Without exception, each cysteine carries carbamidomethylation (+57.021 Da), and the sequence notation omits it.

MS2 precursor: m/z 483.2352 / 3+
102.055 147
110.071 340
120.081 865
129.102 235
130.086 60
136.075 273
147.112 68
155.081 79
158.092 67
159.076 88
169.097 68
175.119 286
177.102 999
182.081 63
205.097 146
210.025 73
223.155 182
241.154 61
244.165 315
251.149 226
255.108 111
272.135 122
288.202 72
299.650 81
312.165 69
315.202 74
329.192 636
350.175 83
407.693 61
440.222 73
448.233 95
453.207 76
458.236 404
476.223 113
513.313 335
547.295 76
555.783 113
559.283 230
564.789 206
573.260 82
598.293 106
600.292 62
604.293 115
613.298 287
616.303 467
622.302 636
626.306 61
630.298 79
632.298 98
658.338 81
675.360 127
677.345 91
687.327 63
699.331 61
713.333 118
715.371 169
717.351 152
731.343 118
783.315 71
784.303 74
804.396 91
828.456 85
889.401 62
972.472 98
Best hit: GFDRPGTTGTEGPR
Confidence: 99%
PTMs: none | Calculated monoisotopic mass: 1446.6852 Da | Mass error: -1.0 ppm | Matched intensity: 63% | Cleavages seen: 10 of 13 | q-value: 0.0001 | Protein match: Uncharacterized protein (TGGT1_240060, S7W054) | Protein's organism: Toxoplasma gondii | Precursor neutral mass: 1446.684 Da | Order not shown by the fragments: G1-F2, P5-G6, G12-P13
Peaks accounted for: 102.055 imm. E; 120.081 imm. F; 155.081 int(PG); 158.092 y1-NH3; 159.076 int(GT); 175.119 y1; 177.102 a2; 205.097 b2; 272.135 int(DR); 299.650 y6-H2O++; 312.165 y3-NH3; 329.192 y3; 350.175 y7-H2O++; 407.693 b8-H2O++; 440.222 y4-H2O; 458.236 y4; 476.223 b4; 555.783 y11-H2O++; 559.283 y5; 564.789 y11++; 598.293 y6-H2O; 613.298 y12-H2O++; 616.303 y6; 622.302 y12++; 630.298 b6; 687.327 y13-NH3++; 699.331 y7-H2O; 713.333 b7-H2O; 717.351 y7; 731.343 b7; 972.472 y10

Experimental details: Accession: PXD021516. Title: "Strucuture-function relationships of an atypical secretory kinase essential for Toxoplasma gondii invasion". Origin (species): Toxoplasma gondii GT1. The protease here was trypsin. These spectra were measured on Q Exactive Plus.